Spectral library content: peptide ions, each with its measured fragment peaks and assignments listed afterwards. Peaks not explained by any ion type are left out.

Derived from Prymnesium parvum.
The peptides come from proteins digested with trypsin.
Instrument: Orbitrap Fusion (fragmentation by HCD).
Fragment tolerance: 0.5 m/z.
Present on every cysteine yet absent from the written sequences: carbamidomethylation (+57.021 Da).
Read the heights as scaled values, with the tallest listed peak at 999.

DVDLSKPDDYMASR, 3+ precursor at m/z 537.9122
> 954.52 441 "y8"
> 857.51 67 "y7"
> 742.35 56 "y6"
> 725.40 446 "y6-NH3"
> 627.35 96 "y5"
> 609.43 87 "y5-H2O"
> 464.19 54 "y4"
> 333.19 76 "y3"
> 330.16 85 "b3"
> 215.07 185 "b2"
> 187.20 999 "a2"
> 175.17 281 "y1"
> 157.13 88 "y1-H2O"
> 136.08 392 "Y immonium"
Probability: 99%